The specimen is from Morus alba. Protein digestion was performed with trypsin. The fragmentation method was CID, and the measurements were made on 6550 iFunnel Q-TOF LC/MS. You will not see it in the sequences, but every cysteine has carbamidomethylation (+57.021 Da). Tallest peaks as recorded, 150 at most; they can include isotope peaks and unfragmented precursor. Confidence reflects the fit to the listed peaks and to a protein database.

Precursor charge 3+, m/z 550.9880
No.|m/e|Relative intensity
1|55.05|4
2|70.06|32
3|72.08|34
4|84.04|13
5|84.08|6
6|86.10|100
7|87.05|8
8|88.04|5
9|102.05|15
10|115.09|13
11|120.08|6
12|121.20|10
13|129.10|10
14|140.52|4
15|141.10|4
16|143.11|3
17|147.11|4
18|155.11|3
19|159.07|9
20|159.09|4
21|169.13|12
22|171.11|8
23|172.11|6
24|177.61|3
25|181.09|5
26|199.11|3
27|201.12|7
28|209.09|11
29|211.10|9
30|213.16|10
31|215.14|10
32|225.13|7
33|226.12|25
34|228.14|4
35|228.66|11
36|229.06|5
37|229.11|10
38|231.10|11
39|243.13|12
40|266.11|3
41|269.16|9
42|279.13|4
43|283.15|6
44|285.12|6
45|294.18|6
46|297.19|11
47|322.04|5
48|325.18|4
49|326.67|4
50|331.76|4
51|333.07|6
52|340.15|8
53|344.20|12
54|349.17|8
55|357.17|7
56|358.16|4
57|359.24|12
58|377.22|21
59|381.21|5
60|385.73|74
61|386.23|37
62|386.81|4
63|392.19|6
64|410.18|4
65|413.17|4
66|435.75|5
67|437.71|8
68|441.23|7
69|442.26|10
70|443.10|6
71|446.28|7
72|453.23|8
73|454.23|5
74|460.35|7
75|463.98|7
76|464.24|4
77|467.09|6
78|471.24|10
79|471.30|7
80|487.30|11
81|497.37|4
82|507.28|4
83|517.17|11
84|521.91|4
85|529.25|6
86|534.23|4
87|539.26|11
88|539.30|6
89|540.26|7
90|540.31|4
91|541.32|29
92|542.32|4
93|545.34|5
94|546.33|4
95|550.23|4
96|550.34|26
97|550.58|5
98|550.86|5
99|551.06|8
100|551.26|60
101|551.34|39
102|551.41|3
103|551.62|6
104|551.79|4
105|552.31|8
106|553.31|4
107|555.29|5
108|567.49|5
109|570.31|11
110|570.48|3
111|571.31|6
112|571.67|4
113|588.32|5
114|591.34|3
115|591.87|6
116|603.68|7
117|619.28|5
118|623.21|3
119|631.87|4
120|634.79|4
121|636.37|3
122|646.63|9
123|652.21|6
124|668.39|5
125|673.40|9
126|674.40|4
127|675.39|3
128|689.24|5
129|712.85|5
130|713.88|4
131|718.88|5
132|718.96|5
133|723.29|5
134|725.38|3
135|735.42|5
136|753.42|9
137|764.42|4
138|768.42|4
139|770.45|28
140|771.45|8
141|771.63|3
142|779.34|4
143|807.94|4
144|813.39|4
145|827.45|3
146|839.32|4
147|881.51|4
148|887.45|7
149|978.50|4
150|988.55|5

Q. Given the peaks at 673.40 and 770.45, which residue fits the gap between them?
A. Delta = 97.05; match: proline (P) (residue mass 97.05).

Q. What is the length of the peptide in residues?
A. Number of residues: 15.

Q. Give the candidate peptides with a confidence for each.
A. ELDLVPTIPQVSIAR
Estimated confidence: confident

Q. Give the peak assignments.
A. 70.06 is imm P, 72.08 is imm V, 84.04 is imm E-H2O, 86.10 is imm L/I, 102.05 is a1, 201.12 is internal-SI, 215.14 is a2, 225.13 is b2-H2O, 226.12 is internal-PQ, 243.13 is b2, 325.18 is internal-PQV, 340.15 is b3-H2O, 358.16 is b3, 359.24 is y3, 377.22 is y7-NH3^2+, 385.73 is y7^2+, 386.23 is y7^2+ 13C, 446.28 is y4, 453.23 is b4-H2O, 454.23 is b4-H2O 13C, 471.24 is b4, 541.32 is y10^2+, 542.32 is a5, 545.34 is y5, 570.31 is b5, 571.31 is b5 13C, 673.40 is y6, 674.40 is y6 13C, 753.42 is y7-NH3, 768.42 is b7, 770.45 is y7, 771.45 is y7 13C